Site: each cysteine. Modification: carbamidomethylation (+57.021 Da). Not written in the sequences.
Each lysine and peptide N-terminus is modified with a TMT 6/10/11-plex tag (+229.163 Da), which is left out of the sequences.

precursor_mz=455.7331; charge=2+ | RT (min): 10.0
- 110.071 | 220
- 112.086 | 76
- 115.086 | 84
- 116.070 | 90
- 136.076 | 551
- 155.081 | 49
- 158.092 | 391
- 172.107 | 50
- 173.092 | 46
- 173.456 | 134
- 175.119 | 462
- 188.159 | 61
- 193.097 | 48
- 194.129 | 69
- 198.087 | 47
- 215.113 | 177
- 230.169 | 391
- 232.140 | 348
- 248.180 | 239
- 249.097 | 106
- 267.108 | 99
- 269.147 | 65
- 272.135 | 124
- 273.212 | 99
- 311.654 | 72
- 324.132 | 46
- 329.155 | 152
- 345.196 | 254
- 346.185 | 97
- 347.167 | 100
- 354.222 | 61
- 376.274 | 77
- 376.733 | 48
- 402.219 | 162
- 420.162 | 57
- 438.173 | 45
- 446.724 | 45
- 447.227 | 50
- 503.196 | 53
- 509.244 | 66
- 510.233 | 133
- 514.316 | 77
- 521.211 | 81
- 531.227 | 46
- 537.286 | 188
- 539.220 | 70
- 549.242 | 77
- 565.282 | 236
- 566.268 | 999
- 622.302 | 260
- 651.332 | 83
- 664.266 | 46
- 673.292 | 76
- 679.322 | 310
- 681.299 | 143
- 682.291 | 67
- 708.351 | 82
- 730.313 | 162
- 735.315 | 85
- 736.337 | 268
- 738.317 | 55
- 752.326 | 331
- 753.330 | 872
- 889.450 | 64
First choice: DGYGGGR
ID confidence: 0.99
Modified residues: only the fixed ones
Mass error: +1.0 ppm
Intensity explained: 57%
Cleavages seen: 6 of 6
Measured neutral mass: 909.452 Da
Peak identities: {"566.27": "y6", "136.08": "imm(Y)", "175.12": "y1", "158.09": "y1-NH3", "230.17": "cleaved tag", "232.14": "y2", "679.32": "b5", "736.34": "b6", "622.30": "b4", "345.20": "b1", "565.28": "b3", "537.29": "a3", "215.11": "y2-NH3", "402.22": "b2", "329.16": "y4-NH3", "272.14": "y3-NH3", "346.19": "y4", "651.33": "a5", "708.35": "a6", "549.24": "y6-NH3", "112.09": "imm(R-NH3)", "509.24": "y5", "447.23": "parent-H2O(2+) iso1", "446.72": "parent-H2O(2+)"}

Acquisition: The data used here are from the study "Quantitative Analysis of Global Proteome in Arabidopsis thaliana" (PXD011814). This one is from Arabidopsis thaliana. Recorded for this sample: material: seedling. The enzyme used for digestion was trypsin. Instrument and fragmentation method: Q Exactive, HCD.